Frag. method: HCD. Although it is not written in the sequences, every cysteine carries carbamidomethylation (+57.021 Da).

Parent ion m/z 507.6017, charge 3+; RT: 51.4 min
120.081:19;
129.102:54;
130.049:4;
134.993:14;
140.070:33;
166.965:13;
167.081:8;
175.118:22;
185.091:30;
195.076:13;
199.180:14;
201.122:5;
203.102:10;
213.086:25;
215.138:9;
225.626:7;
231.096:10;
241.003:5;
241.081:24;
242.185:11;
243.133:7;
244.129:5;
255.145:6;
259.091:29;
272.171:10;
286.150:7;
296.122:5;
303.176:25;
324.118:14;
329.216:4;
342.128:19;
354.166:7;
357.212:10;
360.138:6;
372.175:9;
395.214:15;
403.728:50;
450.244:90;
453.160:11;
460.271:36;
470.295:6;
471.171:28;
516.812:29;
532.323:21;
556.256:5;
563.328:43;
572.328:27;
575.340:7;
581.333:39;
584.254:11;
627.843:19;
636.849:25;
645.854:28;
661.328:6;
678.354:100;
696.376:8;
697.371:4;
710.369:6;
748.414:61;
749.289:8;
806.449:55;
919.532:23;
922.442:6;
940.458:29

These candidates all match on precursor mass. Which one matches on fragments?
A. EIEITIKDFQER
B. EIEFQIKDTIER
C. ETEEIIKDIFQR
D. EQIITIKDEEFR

The answer is C. Matched fragment ions of the b and y series: 4 for A, 4 for B, 16 for C and 2 for D.

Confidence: 0.99
Annotation:
ion	m/z
imm. F	120.081
y(1)	175.118
a(2)	203.102
b(2)-H2O	213.086
internal EI-CO	215.138
y(3) 2+	225.626
b(2)	231.096
internal EE-H2O	241.081
internal IK	242.185
internal EI	243.133
internal KD	244.129
internal EE	259.091
y(2)-NH3	286.150
y(2)	303.176
b(3)-H2O	342.128
internal EEI-H2O	354.166
internal IKD	357.212
b(3)	360.138
internal EEI	372.175
y(6)-NH3 2+	395.214
y(6) 2+	403.728
y(3)	450.244
y(7) 2+	460.271
internal IIKD	470.295
b(4)-H2O	471.171
y(8) 2+	516.812
y(4)	563.328
y(9)-H2O 2+	572.328
y(9) 2+	581.333
b(5)-H2O	584.254
y(10)-H2O 2+	636.849
y(10) 2+	645.854
y(5)-NH3	661.328
y(5)	678.354
y(11) 2+	696.376
y(6)	806.449
y(7)	919.532
b(8)-H2O	940.458